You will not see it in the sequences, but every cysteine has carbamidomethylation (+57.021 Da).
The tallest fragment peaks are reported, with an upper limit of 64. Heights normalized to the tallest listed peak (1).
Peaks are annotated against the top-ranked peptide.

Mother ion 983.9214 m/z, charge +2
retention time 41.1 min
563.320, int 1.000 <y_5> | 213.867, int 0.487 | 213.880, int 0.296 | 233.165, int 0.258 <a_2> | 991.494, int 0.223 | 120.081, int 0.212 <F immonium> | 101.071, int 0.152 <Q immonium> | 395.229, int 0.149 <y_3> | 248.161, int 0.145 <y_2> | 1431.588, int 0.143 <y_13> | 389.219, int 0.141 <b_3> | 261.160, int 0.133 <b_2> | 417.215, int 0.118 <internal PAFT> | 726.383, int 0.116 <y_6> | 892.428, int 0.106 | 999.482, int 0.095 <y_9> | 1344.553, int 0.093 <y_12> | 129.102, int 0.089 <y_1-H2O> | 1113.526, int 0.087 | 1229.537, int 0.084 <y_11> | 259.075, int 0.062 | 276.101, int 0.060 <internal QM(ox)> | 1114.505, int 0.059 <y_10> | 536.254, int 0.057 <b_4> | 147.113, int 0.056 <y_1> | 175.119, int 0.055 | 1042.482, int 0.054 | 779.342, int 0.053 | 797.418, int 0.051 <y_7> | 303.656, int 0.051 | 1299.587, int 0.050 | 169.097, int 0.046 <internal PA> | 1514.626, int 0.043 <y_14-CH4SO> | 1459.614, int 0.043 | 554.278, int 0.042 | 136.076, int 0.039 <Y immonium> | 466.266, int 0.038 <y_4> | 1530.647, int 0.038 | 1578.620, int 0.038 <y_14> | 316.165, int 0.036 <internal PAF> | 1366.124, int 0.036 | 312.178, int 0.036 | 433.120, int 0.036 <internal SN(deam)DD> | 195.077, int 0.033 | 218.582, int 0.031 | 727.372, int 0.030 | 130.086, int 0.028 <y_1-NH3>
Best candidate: FLQM(ox)SN(deam)DDSDAYPAFTK
Certainty: 99%
Alternative assignments: none
PTMs: oxidation on M4 and deamidation on N6
Chemical formula: C86H123N19O32S
Monoisotopic mass: 1965.8302 Da
Precursor error: -1.0 ppm
Intensity explained: 66%
From protein: 2-oxoglutarate dehydrogenase-like, mitochondrial (OGDHL, Q9ULD0)
Protein positions: 785-801
Species: Homo sapiens
Residues the ladder does not order: F1-L2, S9-D10

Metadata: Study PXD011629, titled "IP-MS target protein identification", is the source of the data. Antibody cross-linked to CNBr-activated Sepharose 4B, pull-down from membrane or nuclear extracts; target band excised from Coomassie-stained SDS-PAGE, in-gel digested; LC-MS/MS on Q Exactive or LTQ Orbitrap Velos. Sample conditions: material: SDS-PAGE gel band of immunoprecipitate; treatment: immunoprecipitation with monoclonal antibody; extract: antibody pull-down, in-gel digest. The proteins were cleaved with trypsin. The fragmentation method was HCD.